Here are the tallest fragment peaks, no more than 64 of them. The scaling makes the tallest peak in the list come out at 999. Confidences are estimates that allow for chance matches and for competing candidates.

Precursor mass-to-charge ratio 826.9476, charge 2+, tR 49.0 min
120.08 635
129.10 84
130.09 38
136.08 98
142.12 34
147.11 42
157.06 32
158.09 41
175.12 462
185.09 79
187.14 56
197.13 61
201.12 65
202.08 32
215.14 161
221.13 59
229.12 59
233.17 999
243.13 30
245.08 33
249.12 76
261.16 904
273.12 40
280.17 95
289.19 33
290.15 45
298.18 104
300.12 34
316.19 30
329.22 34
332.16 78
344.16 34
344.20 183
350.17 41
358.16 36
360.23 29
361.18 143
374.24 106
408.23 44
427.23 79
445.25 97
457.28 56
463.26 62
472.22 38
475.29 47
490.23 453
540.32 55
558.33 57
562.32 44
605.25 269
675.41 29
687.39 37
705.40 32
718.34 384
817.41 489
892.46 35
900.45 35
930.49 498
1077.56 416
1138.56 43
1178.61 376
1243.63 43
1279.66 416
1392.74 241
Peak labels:
y1+ 175.12
y2+ 290.15
y3+ 361.18
y4+ 490.23
y5+ 605.25
y6+ 718.34
y7+ 817.41
y8+ 930.49
y9+ 1077.56
y10+ 1178.61
y11+ 1279.66
y12+ 1392.74
b2+ 261.16
b3+ 374.24
b4+ 475.29
y1-NH3+ 158.09
y2-NH3+ 273.12
y3-NH3+ 344.16
y4-H2O+ 472.22
b4-H2O+ 457.28
b5-H2O+ 558.33
b6-H2O+ 705.40
a2+ 233.17
int LT-CO 187.14
int LT-H2O 197.13
int LD-CO 201.12
int LT 215.14
int TF-CO 221.13
int LD 229.12
int DE 245.08
int TF 249.12
int LTT-H2O 298.18
int LTT 316.19
int TTF-H2O 332.16
int TTF 350.17
int LDE 358.16
int FLV 360.23
int FLTT 463.26
F immonium 120.08
Peptide call: LFLTTFLVLDEADR
Estimated confidence: 99%
Theoretical neutral mass: 1651.8821 Da
Precursor error: -0.9 ppm
Share of listed intensity explained: 85%
From protein: RNA helicase (PF3D7_0810600, Q8IAU1)
Protein positions: 523-536
Species: Plasmodium falciparum
Precursor neutral mass: 1651.881 Da
Stretches of unproven order: L1-F2

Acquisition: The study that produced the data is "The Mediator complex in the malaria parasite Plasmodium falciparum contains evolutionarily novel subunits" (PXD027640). The sample was sourced from Plasmodium falciparum 3D7. The study asks whether Plasmodium falciparum has a Mediator complex. It identifies interaction partners of the conserved Mediator subunit PfMed31 by co-immunoprecipitation of HA-tagged PfMed31 from parasites, followed by mass spectrometry. Only one pull-down run is deposited. The sample: strain: 3D7; genotype: PfMed31 HA-tagged; treatment: bait: PfMed31-HA. The peptides come from proteins digested with trypsin. Data were collected on Q Exactive.